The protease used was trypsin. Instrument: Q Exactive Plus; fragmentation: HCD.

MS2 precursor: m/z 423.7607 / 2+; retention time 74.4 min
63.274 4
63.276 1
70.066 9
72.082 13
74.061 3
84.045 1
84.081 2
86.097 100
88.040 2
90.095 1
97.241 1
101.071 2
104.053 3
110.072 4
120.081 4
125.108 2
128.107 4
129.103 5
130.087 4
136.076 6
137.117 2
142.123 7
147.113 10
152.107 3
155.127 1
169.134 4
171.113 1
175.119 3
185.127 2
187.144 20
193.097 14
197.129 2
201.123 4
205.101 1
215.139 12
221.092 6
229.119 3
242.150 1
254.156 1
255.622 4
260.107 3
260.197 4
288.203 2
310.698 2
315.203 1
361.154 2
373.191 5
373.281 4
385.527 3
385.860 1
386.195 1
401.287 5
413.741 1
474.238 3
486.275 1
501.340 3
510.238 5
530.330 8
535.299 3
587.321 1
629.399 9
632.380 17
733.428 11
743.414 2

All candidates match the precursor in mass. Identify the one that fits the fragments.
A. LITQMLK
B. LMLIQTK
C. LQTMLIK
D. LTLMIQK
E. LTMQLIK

Choice E (LTMQLIK). Tally of matched b and y ions: 4 for A, 2 for B, 7 for C, 4 for D and 9 for E.

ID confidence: almost certain, 99%
Peak identities:
  86.097 L/I immonium
  187.144 a2
  632.380 y5
  215.139 b2
  733.428 y6
  147.113 y1
  373.191 MQL internal
  129.103 y1-H2O
  130.087 y1-NH3
  260.197 y2
  373.281 y3
  260.107 MQ internal
  104.053 M immonium
  474.238 b4
  501.340 y4
  74.061 T immonium
  84.081 K-NH3 immonium
  197.129 b2-H2O
  361.154 TMQ internal
  101.071 Q immonium
  84.045 Q-NH3 immonium
  486.275 MQLI internal
  242.150 QL internal
  587.321 b5